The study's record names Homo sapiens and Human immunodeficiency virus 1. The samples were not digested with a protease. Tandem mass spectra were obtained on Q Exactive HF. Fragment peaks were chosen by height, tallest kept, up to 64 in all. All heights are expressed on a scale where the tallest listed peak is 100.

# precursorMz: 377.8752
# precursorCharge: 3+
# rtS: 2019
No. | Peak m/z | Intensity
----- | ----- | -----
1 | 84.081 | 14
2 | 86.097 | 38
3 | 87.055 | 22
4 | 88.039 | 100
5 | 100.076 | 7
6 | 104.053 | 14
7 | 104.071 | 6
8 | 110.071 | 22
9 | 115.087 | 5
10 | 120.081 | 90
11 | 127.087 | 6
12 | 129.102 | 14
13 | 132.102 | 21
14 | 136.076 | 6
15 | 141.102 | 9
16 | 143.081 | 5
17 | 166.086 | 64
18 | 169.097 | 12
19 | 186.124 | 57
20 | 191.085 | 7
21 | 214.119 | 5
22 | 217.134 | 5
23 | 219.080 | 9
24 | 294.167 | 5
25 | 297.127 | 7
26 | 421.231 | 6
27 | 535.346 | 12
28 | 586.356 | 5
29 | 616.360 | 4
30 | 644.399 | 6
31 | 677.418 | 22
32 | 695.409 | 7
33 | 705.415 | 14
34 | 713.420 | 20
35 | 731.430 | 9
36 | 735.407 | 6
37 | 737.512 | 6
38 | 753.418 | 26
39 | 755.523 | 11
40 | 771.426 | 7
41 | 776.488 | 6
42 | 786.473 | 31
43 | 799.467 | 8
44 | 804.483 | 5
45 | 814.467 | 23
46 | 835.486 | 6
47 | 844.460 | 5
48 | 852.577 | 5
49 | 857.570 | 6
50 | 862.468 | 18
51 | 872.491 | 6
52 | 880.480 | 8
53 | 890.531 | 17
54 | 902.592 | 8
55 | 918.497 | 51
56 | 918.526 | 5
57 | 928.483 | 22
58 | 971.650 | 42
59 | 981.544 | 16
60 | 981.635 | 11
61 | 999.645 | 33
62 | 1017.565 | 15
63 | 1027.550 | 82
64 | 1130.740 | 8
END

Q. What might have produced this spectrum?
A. NVHRIKSMF 98%

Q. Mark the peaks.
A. 166.086 is y1, 297.127 is y2, 918.497 is y7, 1017.565 is y8, 214.119 is b2, 835.486 is b7, 731.430 is b6-NH3, 87.055 is a1, 186.124 is a2, 535.346 is int(HRIK), 84.081 is Imm-K-NH3, 86.097 is Imm-L/I, 104.053 is Imm-M, 110.071 is Imm-H, 120.081 is Imm-F

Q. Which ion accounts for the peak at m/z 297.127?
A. The annotation at m/z 297.127 is y2, which stands for the last 2 residues (MF), charge 1+.

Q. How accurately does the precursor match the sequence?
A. theoretical_mz=377.8746; error=+1.7 ppm.

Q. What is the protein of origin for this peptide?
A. Neurabin-2 (PPP1R9B, Q96SB3, Homo sapiens), residues 53 to 61.